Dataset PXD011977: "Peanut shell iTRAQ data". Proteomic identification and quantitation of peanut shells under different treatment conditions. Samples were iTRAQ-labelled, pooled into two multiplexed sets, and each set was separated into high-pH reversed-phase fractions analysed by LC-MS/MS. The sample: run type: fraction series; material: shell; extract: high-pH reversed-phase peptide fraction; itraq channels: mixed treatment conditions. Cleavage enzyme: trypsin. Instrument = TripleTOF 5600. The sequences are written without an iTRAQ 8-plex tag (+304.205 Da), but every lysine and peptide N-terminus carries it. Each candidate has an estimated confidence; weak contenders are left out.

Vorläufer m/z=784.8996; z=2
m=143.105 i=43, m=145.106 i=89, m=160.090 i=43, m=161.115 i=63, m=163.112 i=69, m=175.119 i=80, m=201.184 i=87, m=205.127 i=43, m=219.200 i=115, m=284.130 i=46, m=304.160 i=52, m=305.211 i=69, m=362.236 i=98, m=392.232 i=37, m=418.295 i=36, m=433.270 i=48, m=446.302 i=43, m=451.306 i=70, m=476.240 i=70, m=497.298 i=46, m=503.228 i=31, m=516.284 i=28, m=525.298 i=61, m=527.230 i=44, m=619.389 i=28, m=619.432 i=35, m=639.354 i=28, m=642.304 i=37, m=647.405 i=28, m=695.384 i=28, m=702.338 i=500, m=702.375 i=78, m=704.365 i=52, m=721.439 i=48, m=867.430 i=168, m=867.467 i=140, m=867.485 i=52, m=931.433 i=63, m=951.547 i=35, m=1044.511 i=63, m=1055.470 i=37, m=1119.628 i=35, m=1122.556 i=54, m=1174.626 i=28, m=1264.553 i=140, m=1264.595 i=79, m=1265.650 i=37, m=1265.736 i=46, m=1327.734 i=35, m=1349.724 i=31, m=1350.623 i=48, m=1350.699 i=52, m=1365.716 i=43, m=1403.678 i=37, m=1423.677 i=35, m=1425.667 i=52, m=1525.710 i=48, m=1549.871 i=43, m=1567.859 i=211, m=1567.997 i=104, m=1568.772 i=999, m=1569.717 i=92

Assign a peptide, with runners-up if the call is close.
1. GYLNDPEATER	secure, 98%

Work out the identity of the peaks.
175.119 = y1; 304.160 = y2; 305.211 = cleaved tag; 362.236 = b1; 476.240 = y4; 497.298 = a2; 525.298 = b2; 702.338 = y6; 867.467 = b5; 1044.511 = y9; 1265.650 = b9

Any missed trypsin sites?
The peptide contains none.

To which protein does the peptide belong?
Protein kinase domain-containing protein (Ahy_B04g068938, A0A444ZBC2), residues 1371 to 1381; it is shared, with other genes numbering 1.

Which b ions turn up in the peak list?
b1, b2, b5 and b9.